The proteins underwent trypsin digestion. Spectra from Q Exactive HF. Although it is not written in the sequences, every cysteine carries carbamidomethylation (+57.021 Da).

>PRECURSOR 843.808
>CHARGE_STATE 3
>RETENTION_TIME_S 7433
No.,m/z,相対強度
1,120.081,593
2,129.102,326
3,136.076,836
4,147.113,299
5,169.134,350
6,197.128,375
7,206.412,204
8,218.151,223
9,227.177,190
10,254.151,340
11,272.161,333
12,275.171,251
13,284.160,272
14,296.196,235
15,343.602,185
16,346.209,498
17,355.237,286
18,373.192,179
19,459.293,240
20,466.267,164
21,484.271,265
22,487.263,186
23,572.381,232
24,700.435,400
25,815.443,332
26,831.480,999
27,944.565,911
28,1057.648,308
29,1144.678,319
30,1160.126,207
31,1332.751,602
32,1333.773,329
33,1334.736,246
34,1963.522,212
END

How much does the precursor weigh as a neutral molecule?
The expression (m/z − 1.00728) × 3 evaluates to 2528.402 Da.

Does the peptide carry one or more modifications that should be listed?
No.

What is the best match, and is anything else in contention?
GTLMELGISPVVTSSLIMQLLAGAK, probability 0.99

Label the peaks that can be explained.
129.10 is y1-H2O; 147.11 is y1; 169.13 is internal-PV-CO; 197.13 is internal-PV; 218.15 is y2; 227.18 is internal-LI; 254.15 is b3-H2O; 272.16 is b3; 275.17 is y3; 284.16 is internal-SPV; 296.20 is internal-PVV; 346.21 is y4; 355.24 is internal-QLL; 373.19 is internal-IMQ; 459.29 is y5; 487.26 is internal-LMEL; 572.38 is y6; 700.44 is y7; 815.44 is b8; 831.48 is y8; 944.57 is y9; 1057.65 is y10; 1144.68 is y11; 1332.75 is y13

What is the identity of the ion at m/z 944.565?
Peak m/z 944.565 -> y9: the last 9 residues (IMQLLAGAK), charge 1+.

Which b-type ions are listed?
b3 and b8.